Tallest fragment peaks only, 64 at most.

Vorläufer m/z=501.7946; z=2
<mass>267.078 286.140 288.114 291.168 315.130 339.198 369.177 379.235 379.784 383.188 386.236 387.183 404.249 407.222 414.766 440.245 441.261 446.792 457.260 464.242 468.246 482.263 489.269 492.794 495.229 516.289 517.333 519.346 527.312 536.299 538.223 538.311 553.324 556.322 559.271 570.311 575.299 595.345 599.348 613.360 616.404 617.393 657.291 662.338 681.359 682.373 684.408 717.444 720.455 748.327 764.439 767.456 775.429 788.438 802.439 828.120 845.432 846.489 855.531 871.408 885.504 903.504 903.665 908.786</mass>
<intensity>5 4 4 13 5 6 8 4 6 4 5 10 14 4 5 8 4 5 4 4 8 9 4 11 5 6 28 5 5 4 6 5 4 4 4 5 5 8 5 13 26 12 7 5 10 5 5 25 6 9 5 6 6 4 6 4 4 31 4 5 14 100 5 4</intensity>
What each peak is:
- y3, 291.168
- y4, 404.249
- y5, 517.333
- y6, 616.404
- y7, 717.444
- y8, 846.489
- y9, 903.504
- b3, 286.140
- b4, 387.183
- b6, 599.348
- y4-H2O, 386.236
- y9-H2O, 885.504
- b4-H2O, 369.177
- b5-H2O, 468.246
- p-H2O++, 492.794
Candidate sequences:
1) VGETVLLSGK [99%]
Modifications: none
Elemental formula: C44H79N11O15
Mass error: -1.1 ppm

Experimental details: Cleavage enzyme: trypsin. Instrument: timsTOF Pro.